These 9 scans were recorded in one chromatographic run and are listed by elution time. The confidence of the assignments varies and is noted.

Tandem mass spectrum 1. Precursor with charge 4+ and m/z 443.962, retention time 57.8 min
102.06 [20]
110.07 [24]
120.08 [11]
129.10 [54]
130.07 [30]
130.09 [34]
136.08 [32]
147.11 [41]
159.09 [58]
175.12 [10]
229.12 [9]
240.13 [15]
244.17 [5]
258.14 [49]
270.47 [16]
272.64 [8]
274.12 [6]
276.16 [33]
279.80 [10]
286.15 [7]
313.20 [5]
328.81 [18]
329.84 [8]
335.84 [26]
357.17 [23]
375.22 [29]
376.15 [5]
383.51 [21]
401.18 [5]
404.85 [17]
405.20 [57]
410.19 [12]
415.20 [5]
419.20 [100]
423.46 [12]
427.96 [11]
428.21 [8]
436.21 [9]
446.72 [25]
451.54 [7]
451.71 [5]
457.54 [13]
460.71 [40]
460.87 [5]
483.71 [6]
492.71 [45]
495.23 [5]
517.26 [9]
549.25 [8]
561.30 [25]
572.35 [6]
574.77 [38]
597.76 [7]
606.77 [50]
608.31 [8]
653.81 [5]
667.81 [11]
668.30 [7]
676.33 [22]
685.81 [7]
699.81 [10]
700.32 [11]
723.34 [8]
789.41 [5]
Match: [Formyl]-RKEEEHM[Oxidation]IDWVEK [tentative] or RK[Formyl]EEEHM[Oxidation]IDWVEK [speculative]
The doubt is over which residue is modified.
Annotated peaks for the first candidate: imm(E) = 102.06; imm(H) = 110.07; y_1-H2O+ = 129.10; y_1-NH3+ = 130.09; y_1+ = 147.11; imm(W) = 159.09; internal ID = 229.12; y_2-H2O+ = 258.14; y_4-NH3++ = 272.64; y_2+ = 276.16; b_6+++ = 279.80; internal WV = 286.15; b_2+ = 313.20; b_7+++ = 328.81; y_3+ = 375.22; internal M[Oxidation]ID = 376.15; internal DWV = 401.18; b_9+++ = 404.85; b_6-H2O++ = 410.19; internal IDW = 415.20; b_6++ = 419.20; precursor-CH4SO++++ = 427.96; precursor-CH4SO++++ isotope = 428.21; b_7-H2O++ = 483.71; b_7++ = 492.71; b_8++ = 549.25; y_4+ = 561.30; b_9-H2O++ = 597.76; b_9++ = 606.77; y_5+ = 676.33; b_10++ = 699.81; b_5+ = 700.32; y_6+ = 789.41

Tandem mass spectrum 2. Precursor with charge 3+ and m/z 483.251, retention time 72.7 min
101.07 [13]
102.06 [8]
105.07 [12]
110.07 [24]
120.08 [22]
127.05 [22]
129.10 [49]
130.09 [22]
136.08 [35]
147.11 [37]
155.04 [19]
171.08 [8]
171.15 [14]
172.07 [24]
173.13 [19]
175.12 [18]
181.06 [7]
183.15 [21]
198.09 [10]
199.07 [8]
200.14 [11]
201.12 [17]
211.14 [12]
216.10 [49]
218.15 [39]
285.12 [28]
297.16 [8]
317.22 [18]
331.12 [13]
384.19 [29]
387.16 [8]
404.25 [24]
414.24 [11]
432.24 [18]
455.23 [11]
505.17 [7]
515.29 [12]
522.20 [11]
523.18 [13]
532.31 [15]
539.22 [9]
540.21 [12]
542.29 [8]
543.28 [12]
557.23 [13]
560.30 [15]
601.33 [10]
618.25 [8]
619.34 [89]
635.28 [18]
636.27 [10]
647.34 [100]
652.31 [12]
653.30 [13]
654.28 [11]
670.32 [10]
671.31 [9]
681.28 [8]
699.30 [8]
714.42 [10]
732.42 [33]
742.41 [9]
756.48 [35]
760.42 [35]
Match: GNNTTSLLSQS[Formyl]VAK [good]
Annotated peaks: imm(Q) = 101.07; y_1-H2O+ = 129.10; y_1-NH3+ = 130.09; y_1+ = 147.11; b_2-NH3+ = 155.04; b_2+ = 172.07; y_2-H2O+ = 200.14; y_2-NH3+ = 201.12; y_2+ = 218.15; y_3+ = 317.22; internal SQS[Formyl] = 331.12; b_4+ = 387.16; y_4-H2O+ = 414.24; y_4+ = 432.24; y_5-H2O+ = 542.29; y_5-NH3+ = 543.28; b_6-H2O+ = 557.23; y_5+ = 560.30; y_6+ = 647.34; b_7-H2O+ = 670.32; y_7-H2O+ = 742.41; y_7+ = 760.42

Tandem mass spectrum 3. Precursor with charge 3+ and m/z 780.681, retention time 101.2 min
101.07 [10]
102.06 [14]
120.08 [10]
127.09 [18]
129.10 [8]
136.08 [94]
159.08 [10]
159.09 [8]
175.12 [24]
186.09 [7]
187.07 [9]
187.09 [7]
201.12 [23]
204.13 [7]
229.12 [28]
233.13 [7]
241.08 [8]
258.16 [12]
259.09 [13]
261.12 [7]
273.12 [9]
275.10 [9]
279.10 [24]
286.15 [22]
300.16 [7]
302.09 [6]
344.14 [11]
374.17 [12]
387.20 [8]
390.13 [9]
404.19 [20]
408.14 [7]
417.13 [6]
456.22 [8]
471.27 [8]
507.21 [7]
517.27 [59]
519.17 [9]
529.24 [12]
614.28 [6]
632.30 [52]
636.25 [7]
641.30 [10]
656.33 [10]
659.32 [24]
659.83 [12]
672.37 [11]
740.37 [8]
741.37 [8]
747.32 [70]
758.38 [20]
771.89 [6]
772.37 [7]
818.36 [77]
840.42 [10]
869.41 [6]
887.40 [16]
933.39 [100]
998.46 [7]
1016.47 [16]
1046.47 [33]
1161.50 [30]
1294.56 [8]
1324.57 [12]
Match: VWTSGQVEEYDLDADDINS[Formyl]R [good]
Annotated peaks: imm(Q) = 101.07; imm(E) = 102.06; imm(Y) = 136.08; internal DA-CO = 159.08; imm(W) = 159.09; y_1+ = 175.12; internal GQ = 186.09; internal DA = 187.07; internal VE-CO = 201.12; internal VE = 229.12; internal EE-H2O = 241.08; a_2+ = 258.16; internal EE = 259.09; y_2-NH3+ = 273.12; internal YD = 279.10; b_2+ = 286.15; internal LDA = 300.16; internal DLD = 344.14; y_6++ = 374.17; b_3+ = 387.20; internal EYD-H2O = 390.13; y_3+ = 404.19; internal EYD = 408.14; internal DADD = 417.13; b_4-H2O+ = 456.22; internal YDLD = 507.21; y_4+ = 517.27; y_5-H2O+ = 614.28; y_5+ = 632.30; b_6-H2O+ = 641.30; b_6+ = 659.32; b_7-H2O+ = 740.37; b_7-NH3+ = 741.37; y_6+ = 747.32; b_7+ = 758.38; y_7+ = 818.36; b_8-H2O+ = 869.41; y_8+ = 933.39; b_9-H2O+ = 998.46; b_9+ = 1016.47; y_9+ = 1046.47; y_10+ = 1161.50; b_11+ = 1294.56; y_11+ = 1324.57

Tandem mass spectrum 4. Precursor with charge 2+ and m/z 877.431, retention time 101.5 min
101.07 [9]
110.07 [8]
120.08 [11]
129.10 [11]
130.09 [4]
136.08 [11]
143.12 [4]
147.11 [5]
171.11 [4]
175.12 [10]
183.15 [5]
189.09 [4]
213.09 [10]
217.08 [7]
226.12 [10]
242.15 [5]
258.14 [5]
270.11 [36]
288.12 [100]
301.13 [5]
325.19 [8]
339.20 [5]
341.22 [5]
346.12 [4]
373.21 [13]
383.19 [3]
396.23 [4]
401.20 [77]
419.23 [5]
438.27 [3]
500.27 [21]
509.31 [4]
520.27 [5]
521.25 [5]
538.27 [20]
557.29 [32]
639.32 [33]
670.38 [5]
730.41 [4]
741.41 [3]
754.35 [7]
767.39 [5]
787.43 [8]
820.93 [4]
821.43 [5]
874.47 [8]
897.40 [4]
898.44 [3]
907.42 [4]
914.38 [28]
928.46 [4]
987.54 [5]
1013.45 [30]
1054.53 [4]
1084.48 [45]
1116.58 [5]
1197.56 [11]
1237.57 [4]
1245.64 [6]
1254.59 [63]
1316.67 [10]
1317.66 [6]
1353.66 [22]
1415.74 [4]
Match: [Formyl]-TTGLVGLAVC[Carbamidomethyl]DTPHER [good]
Annotated peaks: imm(H) = 110.07; internal GL-CO = 143.12; internal GL = 171.11; y_1+ = 175.12; internal DT-CO = 189.09; b_2-H2O+ = 213.09; internal DT = 217.08; internal GLA = 242.15; b_3-H2O+ = 270.11; b_3+ = 288.12; internal VGLA = 341.22; a_4+ = 373.21; b_4-H2O+ = 383.19; b_4+ = 401.20; b_5+ = 500.27; y_4-NH3+ = 521.25; y_4+ = 538.27; b_6+ = 557.29; y_5+ = 639.32; b_7+ = 670.38; b_8+ = 741.41; y_6+ = 754.35; y_7+ = 914.38; y_8+ = 1013.45; y_9+ = 1084.48; y_10+ = 1197.56; y_11-NH3+ = 1237.57; y_11+ = 1254.59; y_12+ = 1353.66

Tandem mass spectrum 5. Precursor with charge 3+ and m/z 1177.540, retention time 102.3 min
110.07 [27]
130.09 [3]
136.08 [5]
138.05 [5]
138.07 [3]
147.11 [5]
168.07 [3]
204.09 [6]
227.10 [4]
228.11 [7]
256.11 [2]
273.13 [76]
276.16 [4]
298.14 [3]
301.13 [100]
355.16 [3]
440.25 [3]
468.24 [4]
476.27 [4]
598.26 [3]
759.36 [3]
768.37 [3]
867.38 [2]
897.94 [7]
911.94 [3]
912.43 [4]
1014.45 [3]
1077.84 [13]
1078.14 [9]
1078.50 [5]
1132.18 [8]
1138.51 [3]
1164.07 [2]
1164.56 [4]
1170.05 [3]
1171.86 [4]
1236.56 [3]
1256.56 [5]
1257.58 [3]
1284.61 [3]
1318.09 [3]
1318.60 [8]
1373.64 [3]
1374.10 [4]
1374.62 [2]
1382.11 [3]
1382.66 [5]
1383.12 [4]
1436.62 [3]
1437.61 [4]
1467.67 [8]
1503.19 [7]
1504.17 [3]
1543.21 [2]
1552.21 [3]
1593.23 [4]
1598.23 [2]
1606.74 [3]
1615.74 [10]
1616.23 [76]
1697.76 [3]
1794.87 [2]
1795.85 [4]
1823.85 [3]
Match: HYPEAGIQYS[Formyl]STTTGDGRPLDIEFSGSC[Carbamidomethyl]SLEK [speculative] or HYPEAGIQYSS[Formyl]TTTGDGRPLDIEFSGSC[Carbamidomethyl]SLEK [speculative] or HYPEAGIQYSST[Formyl]TTGDGRPLDIEFSGSC[Carbamidomethyl]SLEK [speculative] or HYPEAGIQYSSTT[Formyl]TGDGRPLDIEFSGSC[Carbamidomethyl]SLEK [speculative]
The doubt is over which residue is modified.
Annotated peaks for the first candidate: imm(H) = 110.07; y_1-NH3+ = 130.09; imm(Y) = 136.08; y_1+ = 147.11; internal PE = 227.10; a_2+ = 273.13; y_2+ = 276.16; internal PEA = 298.14; b_2+ = 301.13; internal PEAG = 355.16; internal PEAGI = 468.24; y_4+ = 476.27; b_5+ = 598.26; b_7+ = 768.37; y_8+ = 867.38; y_16++ = 897.94; y_9+ = 1014.45; y_22-H2O++ = 1170.05; precursor-NH3+++ = 1171.86; y_23++ = 1236.56; y_24++ = 1318.09; y_24++ isotope = 1318.60; y_25++ = 1382.11; y_13-NH3+ = 1467.67; y_30-H2O++ = 1606.74; y_30++ = 1615.74; y_16+ = 1794.87

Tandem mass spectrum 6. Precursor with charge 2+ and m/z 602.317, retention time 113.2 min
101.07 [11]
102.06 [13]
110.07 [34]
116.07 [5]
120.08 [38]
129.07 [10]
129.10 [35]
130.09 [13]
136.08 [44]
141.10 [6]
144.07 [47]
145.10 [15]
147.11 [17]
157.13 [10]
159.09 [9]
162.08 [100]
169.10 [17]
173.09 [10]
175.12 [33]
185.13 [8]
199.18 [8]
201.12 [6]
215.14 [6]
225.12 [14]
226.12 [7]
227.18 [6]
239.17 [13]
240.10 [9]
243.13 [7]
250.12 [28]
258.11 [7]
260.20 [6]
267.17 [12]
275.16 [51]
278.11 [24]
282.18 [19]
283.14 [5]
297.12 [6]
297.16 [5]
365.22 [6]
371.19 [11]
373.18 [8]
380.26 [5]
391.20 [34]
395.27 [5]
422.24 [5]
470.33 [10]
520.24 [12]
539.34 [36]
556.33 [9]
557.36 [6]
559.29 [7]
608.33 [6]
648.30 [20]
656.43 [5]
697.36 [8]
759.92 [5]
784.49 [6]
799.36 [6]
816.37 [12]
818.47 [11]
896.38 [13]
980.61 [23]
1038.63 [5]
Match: NYLEQPAILE[Methyl] [good]
Annotated peaks: imm(Q) = 101.07; imm(E) = 102.06; imm(Y) = 136.08; y_1-H2O+ = 144.07; y_1+ = 162.08; a_2+ = 250.12; y_2+ = 275.16; b_2+ = 278.11; internal PAI = 282.18; internal QPA = 297.16; internal LEQ = 371.19; b_3-H2O+ = 373.18; b_3+ = 391.20; internal PAIL = 395.27; b_4+ = 520.24; y_5+ = 556.33; b_5+ = 648.30; b_7-NH3+ = 799.36

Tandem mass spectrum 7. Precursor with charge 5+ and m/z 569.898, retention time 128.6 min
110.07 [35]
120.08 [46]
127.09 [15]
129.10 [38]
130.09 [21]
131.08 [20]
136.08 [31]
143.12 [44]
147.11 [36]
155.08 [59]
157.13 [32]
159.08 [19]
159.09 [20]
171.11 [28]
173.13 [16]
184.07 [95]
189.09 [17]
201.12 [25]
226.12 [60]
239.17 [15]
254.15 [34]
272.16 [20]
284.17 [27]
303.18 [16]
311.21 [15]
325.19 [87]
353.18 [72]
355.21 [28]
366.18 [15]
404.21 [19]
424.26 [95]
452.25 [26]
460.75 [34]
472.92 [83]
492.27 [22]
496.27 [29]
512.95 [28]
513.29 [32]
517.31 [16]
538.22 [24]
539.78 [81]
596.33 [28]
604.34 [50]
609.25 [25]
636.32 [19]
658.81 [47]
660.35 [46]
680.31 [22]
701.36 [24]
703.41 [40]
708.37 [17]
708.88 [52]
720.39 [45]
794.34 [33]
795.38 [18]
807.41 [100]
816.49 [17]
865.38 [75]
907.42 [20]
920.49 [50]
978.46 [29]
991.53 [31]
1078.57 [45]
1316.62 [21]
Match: VAD[Dehydrated]ALANAAGHLDDLPGALSALSDLHAHK [fair] or VADALANAAGHLD[Dehydrated]DLPGALSALSDLHAHK [speculative] or VADALANAAGHLDD[Dehydrated]LPGALSALSDLHAHK [speculative]
The doubt is over which residue is modified.
Annotated peaks for the first candidate: imm(H) = 110.07; internal PG-CO = 127.09; y_1-H2O+ = 129.10; y_1-NH3+ = 130.09; internal SA-CO = 131.08; a_2+ = 143.12; y_1+ = 147.11; internal PG = 155.08; internal SA = 159.08; b_2+ = 171.11; internal LS-CO = 173.13; internal LS = 201.12; internal PGA = 226.12; internal ALS-H2O = 254.15; internal ALS = 272.16; y_2+ = 284.17; y_5++ = 303.18; internal AD[Dehydrated]AL = 353.18; y_3+ = 355.21; internal HLD = 366.18; y_7++ = 404.21; b_5+ = 452.25; y_8++ = 460.75; y_14+++ = 472.92; y_4+ = 492.27; y_9++ = 496.27; y_10++ = 539.78; y_11++ = 596.33; b_14++ = 658.81; y_13++ = 660.35; b_8+ = 708.37; y_14++ = 708.88; y_6+ = 720.39; y_7+ = 807.41; y_8+ = 920.49; y_9+ = 991.53; y_10+ = 1078.57; b_14+ = 1316.62

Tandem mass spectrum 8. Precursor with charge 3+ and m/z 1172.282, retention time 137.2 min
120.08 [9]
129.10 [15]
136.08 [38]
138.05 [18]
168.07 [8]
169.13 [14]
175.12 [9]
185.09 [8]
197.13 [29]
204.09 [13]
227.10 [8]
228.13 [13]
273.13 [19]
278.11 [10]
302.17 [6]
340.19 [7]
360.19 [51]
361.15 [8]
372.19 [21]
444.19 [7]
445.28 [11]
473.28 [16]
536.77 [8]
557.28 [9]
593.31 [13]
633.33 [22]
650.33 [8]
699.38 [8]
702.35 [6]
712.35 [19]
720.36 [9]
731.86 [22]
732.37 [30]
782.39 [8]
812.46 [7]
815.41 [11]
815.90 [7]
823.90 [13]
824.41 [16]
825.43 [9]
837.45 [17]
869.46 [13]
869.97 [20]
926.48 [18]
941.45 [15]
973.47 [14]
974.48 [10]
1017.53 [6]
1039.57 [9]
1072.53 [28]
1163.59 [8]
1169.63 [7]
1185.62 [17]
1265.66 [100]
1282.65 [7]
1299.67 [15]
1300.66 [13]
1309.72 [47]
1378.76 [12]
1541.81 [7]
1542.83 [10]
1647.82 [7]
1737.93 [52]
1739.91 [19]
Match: [Formyl]-MLVQDKTEVLNYTTIPVYLPEITIGAHQGSR [tentative]
Annotated peaks: imm(Y) = 136.08; internal PV-CO = 169.13; y_1+ = 175.12; internal PV = 197.13; internal PE = 227.10; internal VQ = 228.13; b_2+ = 273.13; internal NY = 278.11; internal LPE = 340.19; internal PVY = 360.19; b_3+ = 372.19; internal IPVY = 473.28; b_9++ = 536.77; b_10++ = 593.31; y_12++ = 633.33; b_11++ = 650.33; y_7+ = 712.35; b_12++ = 731.86; b_12++ isotope = 732.37; b_13++ = 782.39; b_14-H2O++ = 823.90; b_14-NH3++ = 824.41; y_8+ = 825.43; y_16++ = 869.46; y_9+ = 926.48; b_8+ = 973.47; y_10+ = 1039.57; b_9+ = 1072.53; b_10+ = 1185.62; y_12+ = 1265.66; b_11-NH3+ = 1282.65; b_11+ = 1299.67; y_13+ = 1378.76; y_14+ = 1541.81; y_14+ isotope = 1542.83; b_14-NH3+ = 1647.82; y_16+ = 1737.93

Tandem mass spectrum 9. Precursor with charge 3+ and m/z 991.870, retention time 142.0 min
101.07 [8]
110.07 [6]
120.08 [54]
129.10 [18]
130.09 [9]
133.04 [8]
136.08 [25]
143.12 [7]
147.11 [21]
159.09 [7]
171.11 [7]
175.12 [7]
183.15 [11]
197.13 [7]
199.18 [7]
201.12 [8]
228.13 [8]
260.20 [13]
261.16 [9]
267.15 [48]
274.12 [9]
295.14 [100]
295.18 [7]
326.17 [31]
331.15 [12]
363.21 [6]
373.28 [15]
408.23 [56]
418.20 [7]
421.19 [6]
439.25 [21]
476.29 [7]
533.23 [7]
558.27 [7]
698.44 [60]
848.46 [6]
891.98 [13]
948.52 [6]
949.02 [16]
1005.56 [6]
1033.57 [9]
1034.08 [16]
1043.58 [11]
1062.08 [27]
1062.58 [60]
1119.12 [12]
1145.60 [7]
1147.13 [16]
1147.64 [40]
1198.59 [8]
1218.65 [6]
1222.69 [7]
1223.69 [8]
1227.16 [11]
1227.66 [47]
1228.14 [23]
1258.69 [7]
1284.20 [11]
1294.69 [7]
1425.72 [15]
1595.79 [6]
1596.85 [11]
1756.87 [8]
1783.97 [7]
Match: FFLLC[Carbamidomethyl]GLGGIISC[Carbamidomethyl]GTTH[Carbamidomethyl]TALVPLDLIK [fair]
Annotated peaks: imm(H) = 110.07; imm(F) = 120.08; y_1-H2O+ = 129.10; y_1-NH3+ = 130.09; imm(C(cam)) = 133.04; internal GL-CO = 143.12; y_1+ = 147.11; internal GL = 171.11; internal VP = 197.13; internal IS = 201.12; internal GLG = 228.13; y_2+ = 260.20; internal FL = 261.16; a_2+ = 267.15; internal LC[Carbamidomethyl] = 274.12; b_2+ = 295.14; internal PLD = 326.17; internal LC[Carbamidomethyl]G = 331.15; y_3+ = 373.28; b_3+ = 408.23; internal PLDL = 439.25; y_6+ = 698.44; y_15++ = 848.46; y_16++ = 891.98; y_17++ = 948.52; y_19++ = 1033.57; y_19++ isotope = 1034.08; y_20++ = 1062.08; y_20++ isotope = 1062.58; y_22++ = 1147.13; y_22++ isotope = 1147.64; y_23-NH3++ = 1218.65; y_23++ = 1227.16

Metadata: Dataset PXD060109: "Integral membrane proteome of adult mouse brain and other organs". The origin of the sample is Mus musculus. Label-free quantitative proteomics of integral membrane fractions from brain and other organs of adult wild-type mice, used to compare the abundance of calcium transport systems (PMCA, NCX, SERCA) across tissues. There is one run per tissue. Membrane preparations extracted with 100 mM Na2CO3 pH 11, pellets solubilized in ComplexioLyte91, short SDS-PAGE, in-gel tryptic digestion; nanoLC C18 reversed-phase, LTQ Orbitrap XL (also Q Exactive HF-X), label-free quantification. Recorded for this sample: genotype: wild type; material: heart; extract: integral membrane fraction (carbonate-extracted); time: adult. Protein digestion was performed with trypsin.